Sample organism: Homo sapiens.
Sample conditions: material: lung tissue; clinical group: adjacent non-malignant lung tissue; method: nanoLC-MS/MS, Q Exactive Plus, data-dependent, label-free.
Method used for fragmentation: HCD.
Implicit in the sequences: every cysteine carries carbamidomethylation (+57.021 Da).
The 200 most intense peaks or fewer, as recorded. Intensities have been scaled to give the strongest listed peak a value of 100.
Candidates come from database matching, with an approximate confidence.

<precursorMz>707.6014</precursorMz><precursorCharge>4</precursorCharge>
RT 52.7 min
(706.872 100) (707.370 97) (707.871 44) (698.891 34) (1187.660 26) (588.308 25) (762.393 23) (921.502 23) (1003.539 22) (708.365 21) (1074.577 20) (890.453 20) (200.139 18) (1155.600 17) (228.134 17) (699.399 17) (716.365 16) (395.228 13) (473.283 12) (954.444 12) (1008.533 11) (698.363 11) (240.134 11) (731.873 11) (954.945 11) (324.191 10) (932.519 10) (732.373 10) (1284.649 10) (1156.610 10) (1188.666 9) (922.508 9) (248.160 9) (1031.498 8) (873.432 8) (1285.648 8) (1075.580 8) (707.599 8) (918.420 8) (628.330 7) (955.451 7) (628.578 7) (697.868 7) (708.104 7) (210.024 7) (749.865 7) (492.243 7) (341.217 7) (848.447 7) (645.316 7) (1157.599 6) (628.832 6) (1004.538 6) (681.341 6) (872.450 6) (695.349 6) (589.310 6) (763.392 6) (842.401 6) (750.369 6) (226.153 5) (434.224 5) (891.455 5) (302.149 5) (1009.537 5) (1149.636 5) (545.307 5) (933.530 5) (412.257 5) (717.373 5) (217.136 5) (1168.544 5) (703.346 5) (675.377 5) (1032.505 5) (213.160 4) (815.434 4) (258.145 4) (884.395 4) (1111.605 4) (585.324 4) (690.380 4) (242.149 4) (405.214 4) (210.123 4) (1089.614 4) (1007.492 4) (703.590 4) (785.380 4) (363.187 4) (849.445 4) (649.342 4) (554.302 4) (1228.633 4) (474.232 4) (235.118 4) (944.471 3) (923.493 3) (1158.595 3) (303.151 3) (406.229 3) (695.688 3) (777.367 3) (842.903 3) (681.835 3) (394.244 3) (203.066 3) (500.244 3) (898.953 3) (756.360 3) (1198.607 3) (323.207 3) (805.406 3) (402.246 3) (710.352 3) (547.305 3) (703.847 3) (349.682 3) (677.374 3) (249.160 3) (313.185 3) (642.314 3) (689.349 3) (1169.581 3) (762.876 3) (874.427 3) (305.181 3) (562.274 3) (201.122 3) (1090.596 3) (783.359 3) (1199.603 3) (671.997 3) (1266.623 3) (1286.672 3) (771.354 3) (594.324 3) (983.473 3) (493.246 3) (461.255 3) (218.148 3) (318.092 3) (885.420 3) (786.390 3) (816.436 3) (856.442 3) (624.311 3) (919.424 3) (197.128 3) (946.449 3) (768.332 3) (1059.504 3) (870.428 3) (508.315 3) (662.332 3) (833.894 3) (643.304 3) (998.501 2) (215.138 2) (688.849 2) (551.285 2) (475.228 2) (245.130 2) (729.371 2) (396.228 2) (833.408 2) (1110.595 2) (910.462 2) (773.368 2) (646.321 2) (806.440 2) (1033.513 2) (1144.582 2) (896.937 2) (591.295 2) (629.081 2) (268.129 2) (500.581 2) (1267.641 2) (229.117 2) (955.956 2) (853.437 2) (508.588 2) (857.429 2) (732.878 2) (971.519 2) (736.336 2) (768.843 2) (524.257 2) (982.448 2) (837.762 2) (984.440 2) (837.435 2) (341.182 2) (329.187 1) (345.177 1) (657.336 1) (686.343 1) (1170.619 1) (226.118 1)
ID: SDDPKVEFLLNAHSSKDEVQN[+0.9840]AVQR [98%]
Cleavages seen: 18 of 24 | Source protein: Collagen alpha-3(VI) chain (COL6A3, P12111) | Position in protein: 1277-1301 | Organism: Homo sapiens | Measured neutral mass: 2826.376 Da | Residues whose order the peaks leave open: S1-D2, P4-K5, S14-K16, V23-R25
Ion assignments:
m/z 402.246: y3 +VQR
m/z 473.283: y4 +A
m/z 588.308: y5 +N[+0.9840]
m/z 716.365: y6 +Q
m/z 815.434: y7 +V
m/z 944.471: y8 +E
m/z 1059.504: y9 +D
m/z 681.341: y12++ +SSK
m/z 749.865: y13++ +H
m/z 500.244: y13+++
m/z 785.380: y14++ +A
m/z 842.401: y15++ +N
m/z 898.953: y16++ +L
m/z 686.343: y18+++ +FL
m/z 729.371: y19+++ +E
m/z 762.393: y20+++ +V
m/z 837.435: y22+++ +PK
m/z 628.330: y22++++
m/z 203.066: b2 +SD
m/z 318.092: b3 +D
m/z 642.314: b6 +PKV
m/z 771.354: b7 +E
m/z 918.420: b8 +F
m/z 1031.498: b9 +L
m/z 1144.582: b10 +L
m/z 1169.581: y10-H2O
m/z 833.408: y15-H2O++
m/z 833.894: y15-NH3++
m/z 1198.607: y21-NH3++
m/z 703.346: parent-NH3++++
m/z 707.599: parent++++
m/z 341.182: internal-DPK
m/z 341.217: internal-LLN
m/z 412.257: internal-LLNA
m/z 500.581: y13+++ isotope
m/z 589.310: y5 isotope
m/z 628.578: y22++++ isotope
m/z 628.832: y22++++ 2nd isotope
m/z 629.081: y22++++ 3rd isotope
m/z 717.373: y6 isotope
m/z 750.369: y13++ isotope
m/z 816.436: y7 isotope
m/z 837.762: y22+++ isotope
m/z 842.903: y15++ isotope
m/z 919.424: b8 isotope
m/z 1032.505: b9 isotope
m/z 1033.513: b9 2nd isotope